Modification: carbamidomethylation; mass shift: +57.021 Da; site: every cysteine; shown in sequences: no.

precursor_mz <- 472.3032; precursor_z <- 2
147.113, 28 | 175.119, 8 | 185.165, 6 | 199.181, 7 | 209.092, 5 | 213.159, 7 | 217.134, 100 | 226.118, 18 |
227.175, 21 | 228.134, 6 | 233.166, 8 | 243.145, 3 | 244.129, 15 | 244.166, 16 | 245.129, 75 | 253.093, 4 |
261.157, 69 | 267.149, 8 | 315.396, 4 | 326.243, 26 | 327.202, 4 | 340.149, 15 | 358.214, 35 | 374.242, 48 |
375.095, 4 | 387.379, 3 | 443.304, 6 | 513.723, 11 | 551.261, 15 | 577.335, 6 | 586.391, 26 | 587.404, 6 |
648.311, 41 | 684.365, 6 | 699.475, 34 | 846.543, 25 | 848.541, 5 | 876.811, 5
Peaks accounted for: 217.134 (a2), 245.129 (b2), 261.157 (y2), 374.242 (y3), 358.214 (b3), 699.475 (y6), 147.113 (y1), 586.391 (y5), 326.243 (int LLV), 846.543 (y7), 227.175 (int LL), 244.129 (y2-NH3), 199.181 (int LL-CO), 213.159 (int LV), 228.134 (int IN), 185.165 (int LV-CO), 327.202 (int VIN), 243.145 (y2-H2O)
Sequence: PFLLVINK
Match confidence: very strong
Could also be: none
Explained intensity: 73%; Backbone bonds with an ion: 6 of 7; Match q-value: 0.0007; Protein: GTPase Der (der, A0A1Z3N8K0); Residues: 120-127; Taxon: Bdellovibrio bacteriovorus; Observed mass: 942.592 Da

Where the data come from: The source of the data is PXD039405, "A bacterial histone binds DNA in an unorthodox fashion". The sample: organism: Bdellovibrio bacteriovorus; material: cells; extract: whole cell extract; method: Q Exactive, HCD, 120 min gradient. Enzyme: trypsin. Fragmentation used: HCD.